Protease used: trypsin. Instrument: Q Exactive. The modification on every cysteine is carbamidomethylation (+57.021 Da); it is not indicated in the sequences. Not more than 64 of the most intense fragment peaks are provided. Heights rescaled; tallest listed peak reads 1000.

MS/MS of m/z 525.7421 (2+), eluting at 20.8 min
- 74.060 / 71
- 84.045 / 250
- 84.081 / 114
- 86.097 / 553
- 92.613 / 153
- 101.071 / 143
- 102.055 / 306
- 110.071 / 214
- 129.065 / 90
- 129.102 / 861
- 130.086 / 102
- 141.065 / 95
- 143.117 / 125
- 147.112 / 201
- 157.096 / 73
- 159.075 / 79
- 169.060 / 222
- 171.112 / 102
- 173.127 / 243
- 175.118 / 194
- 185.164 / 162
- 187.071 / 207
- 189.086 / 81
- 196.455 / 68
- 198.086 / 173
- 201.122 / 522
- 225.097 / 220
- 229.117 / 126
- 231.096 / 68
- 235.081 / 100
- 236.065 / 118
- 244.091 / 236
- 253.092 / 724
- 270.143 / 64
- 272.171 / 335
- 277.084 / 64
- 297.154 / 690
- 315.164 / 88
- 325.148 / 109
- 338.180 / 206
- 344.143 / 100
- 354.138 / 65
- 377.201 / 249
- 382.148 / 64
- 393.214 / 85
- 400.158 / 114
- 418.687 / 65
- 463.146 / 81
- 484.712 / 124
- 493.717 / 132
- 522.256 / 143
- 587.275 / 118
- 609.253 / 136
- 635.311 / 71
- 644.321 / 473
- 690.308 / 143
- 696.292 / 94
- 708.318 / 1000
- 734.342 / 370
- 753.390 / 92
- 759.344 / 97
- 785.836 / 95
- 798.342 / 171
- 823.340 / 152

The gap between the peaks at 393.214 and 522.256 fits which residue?
Subtraction gives 129.042, which matches the residue mass of glutamate (E) (129.043).

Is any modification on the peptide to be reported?
Yes, oxidation on M8.

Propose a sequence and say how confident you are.
EGGVGEEM(+15.99)VK
ID confidence: very high, 99%
Could also be: n/a

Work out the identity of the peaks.
84.045 Imm-E-H2O | 84.081 Imm-K-NH3 | 102.055 a1+ | 129.102 y1-H2O+ | 130.086 y1-NH3+ | 147.112 y1+ | 159.075 a2+ | 169.060 b2-H2O+ | 187.071 b2+ | 244.091 b3+ | 325.148 b4-H2O+ | 393.214 y3+ | 463.146 int GEEM(+15.99) | 522.256 y4+ | 644.321 y6-CH4SO+ | 690.308 y6-H2O+ | 708.318 y6+

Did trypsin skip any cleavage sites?
No missed sites.

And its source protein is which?
Rapunzel 5 (rpz5, A0A671W2N1), residues 199 to 208.

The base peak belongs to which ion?
It is y6+ at m/z 708.318: the last 6 residues (GEEMVK), charge 1+.

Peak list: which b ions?
b2 and b3.